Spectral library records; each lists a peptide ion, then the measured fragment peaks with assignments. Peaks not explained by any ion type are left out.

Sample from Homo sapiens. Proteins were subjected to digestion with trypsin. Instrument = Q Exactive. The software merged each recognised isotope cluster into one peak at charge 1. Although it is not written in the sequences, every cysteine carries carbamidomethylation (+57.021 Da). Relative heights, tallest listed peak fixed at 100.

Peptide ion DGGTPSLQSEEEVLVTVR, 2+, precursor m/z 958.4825
1) mass_to_charge 157.097 | intensity 9.2 | id internal PS-CO
2) mass_to_charge 167.081 | intensity 15.2 | id internal PS-H2O
3) mass_to_charge 175.119 | intensity 37.8 | id y1
4) mass_to_charge 185.092 | intensity 14.4 | id internal PS
5) mass_to_charge 230.078 | intensity 33.6 | id b3
6) mass_to_charge 242.149 | intensity 7.7 | id internal LQ
7) mass_to_charge 274.186 | intensity 7.4 | id y2
8) mass_to_charge 280.165 | intensity 9.2 | id internal PSL-H2O
9) mass_to_charge 298.177 | intensity 7.6 | id internal PSL
10) mass_to_charge 313.111 | intensity 7.0 | id b4-H2O
11) mass_to_charge 331.124 | intensity 15.1 | id b4
12) mass_to_charge 375.235 | intensity 45.7 | id y3
13) mass_to_charge 426.237 | intensity 26.3 | id internal PSLQ
14) mass_to_charge 474.305 | intensity 30.1 | id y4
15) mass_to_charge 587.389 | intensity 11.6 | id y5
16) mass_to_charge 686.450 | intensity 10.6 | id y6
17) mass_to_charge 793.428 | intensity 81.5 | id y14++
18) mass_to_charge 944.540 | intensity 26.1 | id y8
19) mass_to_charge 949.467 | intensity 9.5 | id precursor-H2O++
20) mass_to_charge 1160.620 | intensity 100.0 | id y10
21) mass_to_charge 1271.656 | intensity 13.4 | id y11-NH3
22) mass_to_charge 1288.678 | intensity 51.2 | id y11
23) mass_to_charge 1401.781 | intensity 26.8 | id y12
24) mass_to_charge 1488.800 | intensity 14.7 | id y13
25) mass_to_charge 1585.845 | intensity 51.6 | id y14
Chance of being right: 99%

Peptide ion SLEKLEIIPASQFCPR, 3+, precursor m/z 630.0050
1) mass_to_charge 141.102 | intensity 15.5 | id internal PA-CO
2) mass_to_charge 169.097 | intensity 14.8 | id internal PA
3) mass_to_charge 173.129 | intensity 6.9 | id a2
4) mass_to_charge 201.122 | intensity 3.5 | id b2
5) mass_to_charge 216.100 | intensity 2.2 | id internal SQ
6) mass_to_charge 240.136 | intensity 2.2 | id internal EK-H2O
7) mass_to_charge 255.145 | intensity 6.4 | id y2-NH3
8) mass_to_charge 256.128 | intensity 2.9 | id internal PAS
9) mass_to_charge 258.146 | intensity 2.5 | id internal EK
10) mass_to_charge 272.171 | intensity 9.7 | id y2
11) mass_to_charge 330.167 | intensity 1.9 | id b3
12) mass_to_charge 356.217 | intensity 2.0 | id internal LEI
13) mass_to_charge 371.229 | intensity 2.3 | id internal LEK
14) mass_to_charge 384.188 | intensity 2.3 | id internal PASQ
15) mass_to_charge 432.199 | intensity 3.3 | id y3
16) mass_to_charge 484.311 | intensity 4.3 | id internal LEKL
17) mass_to_charge 553.328 | intensity 2.6 | id b5-H2O
18) mass_to_charge 571.349 | intensity 7.1 | id b5
19) mass_to_charge 579.271 | intensity 23.9 | id y4
20) mass_to_charge 690.303 | intensity 2.9 | id y5-NH3
21) mass_to_charge 700.389 | intensity 19.2 | id b6
22) mass_to_charge 707.333 | intensity 7.6 | id y5
23) mass_to_charge 785.479 | intensity 3.8 | id a7
24) mass_to_charge 794.360 | intensity 37.8 | id y6
25) mass_to_charge 813.468 | intensity 32.0 | id b7
26) mass_to_charge 865.396 | intensity 25.4 | id y7
27) mass_to_charge 926.559 | intensity 10.5 | id b8
28) mass_to_charge 945.435 | intensity 3.1 | id y8-NH3
29) mass_to_charge 962.450 | intensity 100.0 | id y8
Chance of being right: 99%

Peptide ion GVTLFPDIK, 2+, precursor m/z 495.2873
1) mass_to_charge 70.066 | intensity 24.1 | id immonium P
2) mass_to_charge 72.081 | intensity 33.4 | id immonium V
3) mass_to_charge 74.061 | intensity 21.4 | id immonium T
4) mass_to_charge 84.081 | intensity 5.0 | id immonium K-NH3
5) mass_to_charge 86.097 | intensity 97.6 | id immonium L/I
6) mass_to_charge 120.081 | intensity 42.7 | id immonium F
7) mass_to_charge 129.102 | intensity 100.0 | id a2
8) mass_to_charge 147.112 | intensity 4.2 | id y1
9) mass_to_charge 157.097 | intensity 21.7 | id b2
10) mass_to_charge 187.144 | intensity 38.6 | id internal TL-CO
11) mass_to_charge 213.087 | intensity 5.9 | id internal PD
12) mass_to_charge 215.139 | intensity 17.5 | id internal TL
13) mass_to_charge 240.134 | intensity 7.2 | id b3-H2O
14) mass_to_charge 258.145 | intensity 6.0 | id b3
15) mass_to_charge 260.197 | intensity 15.5 | id y2
16) mass_to_charge 472.276 | intensity 29.1 | id y4
17) mass_to_charge 619.341 | intensity 15.6 | id y5
18) mass_to_charge 833.470 | intensity 4.8 | id y7
Chance of being right: 99%